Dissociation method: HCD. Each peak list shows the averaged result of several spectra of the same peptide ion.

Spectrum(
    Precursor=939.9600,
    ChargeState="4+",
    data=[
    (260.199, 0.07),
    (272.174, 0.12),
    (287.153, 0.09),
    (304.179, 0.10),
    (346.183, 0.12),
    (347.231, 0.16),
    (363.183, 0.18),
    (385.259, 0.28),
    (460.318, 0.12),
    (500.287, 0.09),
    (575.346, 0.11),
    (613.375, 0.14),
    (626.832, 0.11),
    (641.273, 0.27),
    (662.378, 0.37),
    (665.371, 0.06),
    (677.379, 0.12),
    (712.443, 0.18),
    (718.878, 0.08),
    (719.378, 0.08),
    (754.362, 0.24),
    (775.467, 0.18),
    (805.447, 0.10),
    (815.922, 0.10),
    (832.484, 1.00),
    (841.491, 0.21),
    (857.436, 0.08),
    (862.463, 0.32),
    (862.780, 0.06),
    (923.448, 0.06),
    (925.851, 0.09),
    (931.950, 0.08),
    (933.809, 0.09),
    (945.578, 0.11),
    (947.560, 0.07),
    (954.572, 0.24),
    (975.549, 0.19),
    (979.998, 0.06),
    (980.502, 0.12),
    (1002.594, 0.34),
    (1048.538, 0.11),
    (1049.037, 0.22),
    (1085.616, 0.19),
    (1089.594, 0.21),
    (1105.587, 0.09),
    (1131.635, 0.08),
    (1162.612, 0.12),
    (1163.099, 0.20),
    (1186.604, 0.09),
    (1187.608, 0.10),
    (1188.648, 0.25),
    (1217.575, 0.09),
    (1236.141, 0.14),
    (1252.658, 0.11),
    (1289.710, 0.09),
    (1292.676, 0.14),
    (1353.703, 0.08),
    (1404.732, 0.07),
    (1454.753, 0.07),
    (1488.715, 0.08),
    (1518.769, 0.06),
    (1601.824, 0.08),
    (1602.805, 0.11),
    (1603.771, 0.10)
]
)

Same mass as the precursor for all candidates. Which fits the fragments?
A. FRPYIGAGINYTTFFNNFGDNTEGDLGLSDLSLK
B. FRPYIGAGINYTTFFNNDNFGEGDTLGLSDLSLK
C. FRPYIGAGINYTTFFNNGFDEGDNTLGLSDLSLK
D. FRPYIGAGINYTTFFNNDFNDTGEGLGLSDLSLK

Choice D (FRPYIGAGINYTTFFNNDFNDTGEGLGLSDLSLK).

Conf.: confident
Peak annotations: 260.199 is y2; 287.153 is b2-17; 304.179 is b2; 347.231 is y3; 460.318 is y4; 575.346 is y5; 626.832 is b11^2+; 662.378 is y6; 677.379 is b5; 718.878 is b13-18^2+; 719.378 is b13-18^2+ 13C; 775.467 is y7; 805.447 is b7; 832.484 is y8; 862.463 is b8; 945.578 is y9; 947.560 is a9; 975.549 is b9; 979.998 is b17-18^2+; 980.502 is b17-18^2+ 13C; 1002.594 is y10; 1089.594 is b10; 1131.635 is y11; 1188.648 is y12; 1252.658 is b11; 1289.710 is y13; 1353.703 is b12; 1404.732 is y14; 1454.753 is b13; 1518.769 is y15; 1601.824 is b14; 1602.805 is b14 13C